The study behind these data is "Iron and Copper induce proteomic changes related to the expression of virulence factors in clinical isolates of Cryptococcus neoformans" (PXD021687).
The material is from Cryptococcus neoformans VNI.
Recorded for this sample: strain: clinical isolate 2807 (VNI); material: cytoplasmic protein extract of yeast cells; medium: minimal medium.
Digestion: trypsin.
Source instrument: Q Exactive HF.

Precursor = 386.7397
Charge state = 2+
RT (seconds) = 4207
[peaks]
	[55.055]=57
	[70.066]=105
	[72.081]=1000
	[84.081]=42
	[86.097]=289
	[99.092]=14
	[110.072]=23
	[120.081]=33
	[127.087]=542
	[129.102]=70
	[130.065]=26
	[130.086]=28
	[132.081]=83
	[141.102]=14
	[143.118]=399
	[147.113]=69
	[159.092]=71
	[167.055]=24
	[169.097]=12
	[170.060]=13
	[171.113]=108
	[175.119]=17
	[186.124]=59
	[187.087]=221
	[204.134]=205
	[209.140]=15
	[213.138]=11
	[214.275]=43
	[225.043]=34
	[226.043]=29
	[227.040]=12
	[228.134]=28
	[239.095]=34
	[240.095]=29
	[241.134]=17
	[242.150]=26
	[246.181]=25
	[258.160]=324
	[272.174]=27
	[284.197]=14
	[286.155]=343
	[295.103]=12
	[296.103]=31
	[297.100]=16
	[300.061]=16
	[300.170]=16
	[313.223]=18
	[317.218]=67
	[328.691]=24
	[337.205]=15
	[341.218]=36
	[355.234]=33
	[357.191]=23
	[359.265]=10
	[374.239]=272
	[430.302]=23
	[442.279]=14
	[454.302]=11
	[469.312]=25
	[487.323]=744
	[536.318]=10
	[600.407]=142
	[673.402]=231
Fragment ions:
147.11  y(1)+
204.13  y(2)+
317.22  y(3)+
374.24  y(4)+
487.32  y(5)+
673.40  y(6)+
337.21  y(6)++
286.16  b(2)+
129.10  y(1)-H2O+
130.09  y(1)-NH3+
186.12  y(2)-H2O+
328.69  y(6)-NH3++
258.16  a(2)+
143.12  int. LG-CO
171.11  int. LG
228.13  int. GLG
272.17  int. WL-CO
284.20  int. LGL
300.17  int. WL
341.22  int. LGLG
357.19  int. WLG
72.08  imm. V
84.08  imm. K-NH3
86.10  imm. L/I
159.09  imm. W
Candidate sequences:
1. VWLGLGK | 0.99
Molecular formula: C38H61N9O8; Precursor error: +0.7 ppm; Explained intensity: 71%; Backbone bonds with an ion: 6 of 6; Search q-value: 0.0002; Protein match: Endothelin-converting enzyme (CNAG_03935, J9VP38)